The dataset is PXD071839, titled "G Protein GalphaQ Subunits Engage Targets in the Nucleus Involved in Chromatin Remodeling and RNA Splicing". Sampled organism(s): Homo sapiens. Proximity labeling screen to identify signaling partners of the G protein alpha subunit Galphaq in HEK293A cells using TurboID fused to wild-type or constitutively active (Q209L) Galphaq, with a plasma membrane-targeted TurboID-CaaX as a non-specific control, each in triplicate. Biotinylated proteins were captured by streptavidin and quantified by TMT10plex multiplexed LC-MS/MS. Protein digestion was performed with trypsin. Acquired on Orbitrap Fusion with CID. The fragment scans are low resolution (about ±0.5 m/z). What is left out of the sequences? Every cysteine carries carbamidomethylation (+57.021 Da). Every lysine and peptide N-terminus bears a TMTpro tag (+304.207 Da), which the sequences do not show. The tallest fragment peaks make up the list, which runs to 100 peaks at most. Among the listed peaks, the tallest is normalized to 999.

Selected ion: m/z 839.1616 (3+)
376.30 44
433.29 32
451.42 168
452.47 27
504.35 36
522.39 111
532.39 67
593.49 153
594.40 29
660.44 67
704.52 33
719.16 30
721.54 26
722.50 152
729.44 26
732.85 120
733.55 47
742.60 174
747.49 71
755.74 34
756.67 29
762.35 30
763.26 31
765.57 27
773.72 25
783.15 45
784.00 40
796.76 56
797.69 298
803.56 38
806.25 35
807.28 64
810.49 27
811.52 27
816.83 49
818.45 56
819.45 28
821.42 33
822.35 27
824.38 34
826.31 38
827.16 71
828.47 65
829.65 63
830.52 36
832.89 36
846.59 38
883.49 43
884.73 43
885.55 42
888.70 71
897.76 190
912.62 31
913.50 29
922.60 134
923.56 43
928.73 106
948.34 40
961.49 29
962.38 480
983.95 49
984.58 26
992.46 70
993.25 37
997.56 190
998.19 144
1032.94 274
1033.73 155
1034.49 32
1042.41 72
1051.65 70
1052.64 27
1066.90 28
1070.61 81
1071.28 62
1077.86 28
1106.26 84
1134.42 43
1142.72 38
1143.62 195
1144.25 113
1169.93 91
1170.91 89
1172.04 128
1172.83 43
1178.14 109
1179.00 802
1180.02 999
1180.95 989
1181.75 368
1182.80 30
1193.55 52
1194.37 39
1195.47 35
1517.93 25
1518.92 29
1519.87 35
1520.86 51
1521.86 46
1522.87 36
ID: AGVQSVGEKESLEAAK (0.99)
Chemical formula: C91[13C]21H190N22[15N]6O35
Calculated mass: 2514.4475 Da
Intensity explained: 29%
Bond coverage: 12 of 15
Species: Homo sapiens
Precursor neutral mass: 2514.463 Da
Stretches of unproven order: G2-V3, G7-E8, S11-L12
Peak identities:
b1 376.30
y1 451.42
y1 M+1 452.47
y2 522.39
b3 532.39
y3 593.49
y3 M+1 594.40
b4 660.44
y4-H2O 704.52
y4 722.50
b5-H2O 729.44
b9++ 732.85
y8++ 742.60
b5 747.49
b10++ 797.69
b6 846.59
b12++ 897.76
y6 922.60
y6 M+1 923.56
y12++ 928.73
b13++ 962.38
b14++ 997.56
y7 1051.65
y7 M+1 1052.64
y15++ 1070.61